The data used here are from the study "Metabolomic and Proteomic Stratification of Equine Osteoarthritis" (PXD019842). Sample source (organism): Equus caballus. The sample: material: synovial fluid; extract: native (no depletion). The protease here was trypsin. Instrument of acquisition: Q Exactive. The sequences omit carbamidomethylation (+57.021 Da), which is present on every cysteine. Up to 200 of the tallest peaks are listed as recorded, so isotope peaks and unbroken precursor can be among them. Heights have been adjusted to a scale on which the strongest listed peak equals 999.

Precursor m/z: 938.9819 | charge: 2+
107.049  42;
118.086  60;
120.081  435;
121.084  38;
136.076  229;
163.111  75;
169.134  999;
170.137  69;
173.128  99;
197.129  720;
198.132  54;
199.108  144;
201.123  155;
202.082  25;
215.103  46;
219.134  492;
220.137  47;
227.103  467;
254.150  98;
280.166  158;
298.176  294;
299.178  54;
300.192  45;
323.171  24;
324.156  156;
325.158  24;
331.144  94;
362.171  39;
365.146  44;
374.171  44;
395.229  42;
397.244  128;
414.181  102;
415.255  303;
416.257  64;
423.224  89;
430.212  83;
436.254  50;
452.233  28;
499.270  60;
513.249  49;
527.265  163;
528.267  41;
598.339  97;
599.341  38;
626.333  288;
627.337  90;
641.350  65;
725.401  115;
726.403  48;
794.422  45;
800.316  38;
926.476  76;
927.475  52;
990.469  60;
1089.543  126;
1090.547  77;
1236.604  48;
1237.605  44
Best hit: VPVGCLVSNYFPEPVTV (0.99)
Modifications: only the fixed ones
Chemical formula: C87H133N19O25S
Calculated monoisotopic mass: 1875.9441 Da
Intensity explained: 92%
Cleavages seen: 10 of 16
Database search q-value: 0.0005
Source protein: Immunoglobulin heavy constant mu (IGHM, H9GZQ9)
Protein's organism: Equus caballus
Termini: one end was not made by the enzyme
Order taken from the database: V1-P2, V3-C5, S8-N9, P12-E13, P14-V15
Fragment assignments: y1+ (118.086); y2+ (219.134); y4+ (415.255); y6+ (641.350); b2+ (197.129); b5+ (513.249); b6+ (626.333); b7+ (725.401); b9+ (926.476); b10+ (1089.543); b11+ (1236.604); y2-H2O+ (201.123); y3-H2O+ (300.192); y4-H2O+ (397.244); b8-H2O+ (794.422); a2+ (169.134); a6+ (598.339); internal PE-CO (199.108); internal SN (202.082); internal PE (227.103); internal PVG (254.150); internal PVT-H2O (280.166); internal PVT (298.176); internal PEP (324.156); internal GCL (331.144); internal SNY (365.146); internal FPE (374.171); internal PVGC (414.181); internal PEPV (423.224); internal VGCL (430.212); internal PVGCL (527.265); immonium F (120.081); immonium Y (136.076); immonium F isotope (121.084); a2+ isotope (170.137); b2+ isotope (198.132); y2+ isotope (220.137); internal PVT isotope (299.178); internal PEP isotope (325.158); y4+ isotope (416.257); internal PVGCL isotope (528.267); a6+ isotope (599.341); b6+ isotope (627.337); b7+ isotope (726.403); b9+ isotope (927.475); b10+ isotope (1090.547); b11+ isotope (1237.605)